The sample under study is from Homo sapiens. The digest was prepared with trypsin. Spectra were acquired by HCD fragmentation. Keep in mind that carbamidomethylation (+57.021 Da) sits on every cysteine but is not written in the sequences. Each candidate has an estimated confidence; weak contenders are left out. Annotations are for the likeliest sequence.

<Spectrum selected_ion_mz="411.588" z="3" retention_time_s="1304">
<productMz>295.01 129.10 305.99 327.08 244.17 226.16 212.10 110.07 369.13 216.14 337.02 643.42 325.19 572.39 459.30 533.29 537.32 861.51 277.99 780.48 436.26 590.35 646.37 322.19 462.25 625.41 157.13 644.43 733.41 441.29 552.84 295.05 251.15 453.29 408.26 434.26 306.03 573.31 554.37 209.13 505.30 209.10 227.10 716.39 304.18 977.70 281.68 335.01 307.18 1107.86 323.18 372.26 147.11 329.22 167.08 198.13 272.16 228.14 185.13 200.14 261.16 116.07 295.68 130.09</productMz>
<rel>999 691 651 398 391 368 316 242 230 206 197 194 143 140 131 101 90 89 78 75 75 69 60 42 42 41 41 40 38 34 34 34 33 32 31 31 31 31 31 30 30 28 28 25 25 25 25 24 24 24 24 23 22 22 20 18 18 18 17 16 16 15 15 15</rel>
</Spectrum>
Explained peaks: 110.07 [imm. H], 129.10 [y1-H2O], 130.09 [y1-NH3], 147.11 [y1], 209.13 [b2-NH3], 226.16 [b2], 244.17 [y2], 295.68 [b5(2+)], 322.19 [b3-H2O], 323.18 [b3-NH3], 325.19 [internal PNL], 329.22 [internal LSK], 372.26 [y3], 436.26 [b4-NH3], 441.29 [y4-H2O], 453.29 [b4], 459.30 [y4], 462.25 [internal PNLH], 533.29 [internal PNLHA], 552.84 [y10(2+)], 554.37 [y5-H2O], 572.39 [y5], 573.31 [b5-NH3], 590.35 [b5], 625.41 [y6-H2O], 643.42 [y6], 646.37 [internal PNLHAL], 780.48 [y7], 861.51 [b8]
Proposed peptide: KPNLHALSKPK, firm
Mods: none | Chemical formula: C56H97N17O14 | Bond coverage: 9 of 10 | Species: Homo sapiens | Measured neutral mass: 1231.742 Da | Order not shown by the fragments: N3-L4